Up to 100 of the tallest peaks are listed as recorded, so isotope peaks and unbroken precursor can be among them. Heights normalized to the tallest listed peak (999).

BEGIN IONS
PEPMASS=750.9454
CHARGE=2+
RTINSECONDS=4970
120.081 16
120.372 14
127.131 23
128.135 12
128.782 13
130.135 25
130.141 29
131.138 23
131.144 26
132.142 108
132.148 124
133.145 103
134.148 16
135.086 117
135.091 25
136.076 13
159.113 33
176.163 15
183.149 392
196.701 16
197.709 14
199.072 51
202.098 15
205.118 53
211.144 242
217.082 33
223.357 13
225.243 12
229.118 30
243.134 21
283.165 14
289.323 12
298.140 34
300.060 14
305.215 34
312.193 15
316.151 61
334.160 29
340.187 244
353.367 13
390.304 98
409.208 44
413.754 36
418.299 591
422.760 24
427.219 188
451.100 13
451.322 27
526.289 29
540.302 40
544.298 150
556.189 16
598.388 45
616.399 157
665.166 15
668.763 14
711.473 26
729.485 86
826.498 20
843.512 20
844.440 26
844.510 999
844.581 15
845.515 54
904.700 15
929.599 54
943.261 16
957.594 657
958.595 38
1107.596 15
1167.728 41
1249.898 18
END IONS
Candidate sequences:
- [+304.2071]-LPTIDLPIESV (confidence 0.99)
Modified residues: a TMTpro tag on the N-terminus; Elemental formula: C63[13C]7H118N12[15N]2O21; Error: -0.6 ppm; Species: Mus musculus; Measured neutral mass: 1499.876 Da; Cleavage: one end was not made by the enzyme; Order not fixed by the main ion series: P2-T3, P7-I8, S10-V11
Peak annotations: 844.510 (b5); 957.594 (b6); 418.299 (b1); 183.149 (int. LP-CO); 340.187 (int. PIE); 211.144 (int. LP); 427.219 (int. PTID); 616.399 (b3); 544.298 (y5); 132.148 (reporter); 132.142 (reporter); 133.145 (reporter); 390.304 (a1); 729.485 (b4); 316.151 (y3-H2O); 929.599 (a6); 845.515 (b5 13C); 205.118 (y2); 199.072 (int. ES-H2O); 598.388 (b3-H2O); 1167.728 (b8); 540.302 (int. PTIDL); 958.595 (b6 13C); 305.215 (cleaved tag); 217.082 (int. ES); 229.118 (int. ID); 526.289 (y5-H2O); 130.141 (reporter); 334.160 (y3); 131.144 (reporter); 711.473 (b4-H2O); 130.135 (reporter); 131.138 (reporter); 127.131 (reporter); 243.134 (int. IE); 826.498 (b5-H2O); 134.148 (reporter); 312.193 (int. PTI); 128.135 (reporter)

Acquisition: Origin (species): Mus musculus. Experimental condition: extract: streptavidin-enriched biotinylated proteins; fraction: fraction 6. The protease here was trypsin. Fragmentation | HCD.